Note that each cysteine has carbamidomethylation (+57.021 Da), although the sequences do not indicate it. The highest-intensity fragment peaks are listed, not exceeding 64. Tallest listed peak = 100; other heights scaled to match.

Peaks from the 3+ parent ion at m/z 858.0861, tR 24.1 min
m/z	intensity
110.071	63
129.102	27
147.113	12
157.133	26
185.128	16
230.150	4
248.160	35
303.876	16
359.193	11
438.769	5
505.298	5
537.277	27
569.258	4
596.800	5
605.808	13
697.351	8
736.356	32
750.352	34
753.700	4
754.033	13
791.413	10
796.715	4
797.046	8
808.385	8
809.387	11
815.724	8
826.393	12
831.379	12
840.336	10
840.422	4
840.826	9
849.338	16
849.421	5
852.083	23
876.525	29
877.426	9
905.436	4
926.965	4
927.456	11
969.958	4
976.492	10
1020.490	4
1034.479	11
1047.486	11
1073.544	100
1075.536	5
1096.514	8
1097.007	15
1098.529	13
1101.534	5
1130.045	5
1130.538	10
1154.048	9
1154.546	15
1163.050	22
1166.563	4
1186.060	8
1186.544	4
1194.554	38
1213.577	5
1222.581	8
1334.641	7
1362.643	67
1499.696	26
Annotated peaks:
m/z 110.07: immonium H
m/z 129.10: y1-H2O
m/z 147.11: y1
m/z 157.13: a2
m/z 185.13: b2
m/z 230.15: y2-H2O
m/z 248.16: y2
m/z 359.19: y3-H2O
m/z 505.30: y4
m/z 537.28: y9^2+
m/z 569.26: internal PVNEE
m/z 596.80: y10-H2O^2+
m/z 605.81: y10^2+
m/z 697.35: internal PVNEEK
m/z 750.35: b14^2+
m/z 753.70: y20^3+
m/z 796.72: y21^3+
m/z 797.05: y21^3+ M+1
m/z 852.08: p-H2O^3+
m/z 877.43: y7
m/z 905.44: b17^2+
m/z 926.97: y16^2+
m/z 969.96: b18^2+
m/z 976.49: y8
m/z 1034.48: b19^2+
m/z 1047.49: b10
m/z 1073.54: y9
m/z 1098.53: b20^2+
m/z 1101.53: y19^2+
m/z 1130.05: y20^2+
m/z 1130.54: y20^2+ M+1
m/z 1154.05: b21-H2O^2+
m/z 1154.55: b21-NH3^2+
m/z 1163.05: b21^2+
m/z 1166.56: a11
m/z 1186.06: y21-NH3^2+
m/z 1194.55: b11
m/z 1213.58: b22^2+
m/z 1334.64: a13
m/z 1362.64: b13
m/z 1499.70: b14
Putative IDs:
1. ALEGYADRGNFPAHPVNEEKETK [99%]
Chemical formula: C112H170N32O38
Error: +0.4 ppm
Share of listed intensity explained: 74%
Protein match: Isoform 4 of Microtubule-associated protein 4 (MAP4, P27816-4)
Protein positions: 199-221
Measured neutral mass: 2571.236 Da
Residues the ladder does not order: A1-L2, Y5-D7, R8-N10, P12-A13

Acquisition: Species sampled: Homo sapiens. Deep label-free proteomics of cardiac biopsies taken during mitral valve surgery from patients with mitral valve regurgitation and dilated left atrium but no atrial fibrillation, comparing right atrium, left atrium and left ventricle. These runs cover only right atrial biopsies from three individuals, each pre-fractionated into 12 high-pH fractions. The sample: material: right atrium biopsy; clinical group: mitral valve regurgitation; fraction: 5. The enzyme used for digestion was trypsin. Fragmentation by HCD; spectra measured on Q Exactive.